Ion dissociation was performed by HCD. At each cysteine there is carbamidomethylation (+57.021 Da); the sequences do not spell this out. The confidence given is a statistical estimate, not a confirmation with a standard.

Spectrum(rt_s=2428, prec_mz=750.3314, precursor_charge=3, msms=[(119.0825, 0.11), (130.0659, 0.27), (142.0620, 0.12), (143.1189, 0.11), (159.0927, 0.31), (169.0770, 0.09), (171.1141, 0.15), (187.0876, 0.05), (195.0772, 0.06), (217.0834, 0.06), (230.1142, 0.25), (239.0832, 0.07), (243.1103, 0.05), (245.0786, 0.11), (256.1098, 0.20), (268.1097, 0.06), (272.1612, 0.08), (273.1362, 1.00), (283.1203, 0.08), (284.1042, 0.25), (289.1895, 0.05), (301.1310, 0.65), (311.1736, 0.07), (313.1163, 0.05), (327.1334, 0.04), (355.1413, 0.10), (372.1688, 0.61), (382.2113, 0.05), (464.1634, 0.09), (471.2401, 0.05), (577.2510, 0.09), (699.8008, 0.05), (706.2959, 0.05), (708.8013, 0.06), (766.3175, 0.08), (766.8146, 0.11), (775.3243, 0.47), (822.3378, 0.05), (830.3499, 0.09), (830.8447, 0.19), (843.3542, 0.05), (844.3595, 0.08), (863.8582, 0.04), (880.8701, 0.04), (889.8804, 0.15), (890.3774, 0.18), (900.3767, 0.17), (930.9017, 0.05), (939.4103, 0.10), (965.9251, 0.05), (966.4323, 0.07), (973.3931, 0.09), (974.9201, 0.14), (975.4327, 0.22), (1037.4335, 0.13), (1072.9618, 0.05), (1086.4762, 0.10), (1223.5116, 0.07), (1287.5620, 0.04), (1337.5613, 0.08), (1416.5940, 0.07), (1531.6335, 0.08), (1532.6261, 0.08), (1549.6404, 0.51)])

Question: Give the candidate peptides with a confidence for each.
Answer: NWAVTQPDNWHGHELGGSED (near certain)

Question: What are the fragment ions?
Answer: 143.12 -> internal-AV-CO, 159.09 -> W immonium, 171.11 -> internal-AV, 217.08 -> internal-SE, 230.11 -> internal-TQ, 245.08 -> y2-H2O, 272.16 -> internal-AVT, 273.14 -> a2, 283.12 -> b2-H2O, 284.10 -> b2-NH3, 301.13 -> b2, 327.13 -> internal-PDN, 355.14 -> b3-NH3, 372.17 -> b3, 464.16 -> y5, 471.24 -> b4, 577.25 -> y6, 706.30 -> y7, 766.32 -> y14-H2O++, 766.81 -> y14-NH3++, 775.32 -> y14++, 830.35 -> y15-H2O++, 830.84 -> y15-NH3++, 843.35 -> y8, 880.87 -> y16-H2O++, 889.88 -> y16++, 890.38 -> y16++ 13C, 900.38 -> y9, 930.90 -> y17-NH3++, 939.41 -> y17++, 965.93 -> y18-H2O++, 966.43 -> y18-H2O++ 13C, 974.92 -> y18++, 1037.43 -> y10, 1223.51 -> y11, 1337.56 -> y12, 1531.63 -> y14-H2O, 1532.63 -> y14-NH3, 1549.64 -> y14

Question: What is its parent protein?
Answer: Asialoglycoprotein receptor 2 (ASGR2, P07307), residues 258 to 277.